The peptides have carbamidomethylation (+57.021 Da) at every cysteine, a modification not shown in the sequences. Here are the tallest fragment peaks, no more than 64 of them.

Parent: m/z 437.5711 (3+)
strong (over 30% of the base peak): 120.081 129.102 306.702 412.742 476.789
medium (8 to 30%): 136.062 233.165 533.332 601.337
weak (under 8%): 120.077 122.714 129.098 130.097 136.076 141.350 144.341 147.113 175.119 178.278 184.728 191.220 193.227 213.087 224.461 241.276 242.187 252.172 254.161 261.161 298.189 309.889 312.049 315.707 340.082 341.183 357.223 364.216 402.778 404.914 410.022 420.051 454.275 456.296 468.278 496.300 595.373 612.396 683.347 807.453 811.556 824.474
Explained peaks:
120.081  immonium F
175.119  y1
213.087  int(PD)
233.165  a2
242.187  int(LK)
261.161  b2
306.702  y5-H3PO4(2+)
341.183  int(KPD)
357.223  y3-H3PO4
364.216  y6-H3PO4(2+)
404.914  precursor-H3PO4(3+)
412.742  y7-H3PO4(2+)
468.278  b4-H2O
476.789  b8-NH3(2+)
533.332  y9-H3PO4(2+)
601.337  b5
612.396  y5-H3PO4
824.474  y7-H3PO4
Match: FLKPDVRLS[+79.9663]R (99%)
Elemental formula: C56H96N17O17P | Theoretical neutral mass: 1309.6908 Da | Precursor mass error: +0.5 ppm | Share of listed intensity explained: 75% | Bond coverage: 3 of 9

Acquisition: Species listed for the study: Saccharomyces cerevisiae and Homo sapiens. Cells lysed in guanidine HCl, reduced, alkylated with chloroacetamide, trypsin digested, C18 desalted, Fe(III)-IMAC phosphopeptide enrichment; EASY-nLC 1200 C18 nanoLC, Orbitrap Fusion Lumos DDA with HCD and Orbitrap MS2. Experimental condition: extract: phosphopeptides (Fe(III)-IMAC enrichment). Instrument | Orbitrap Fusion Lumos.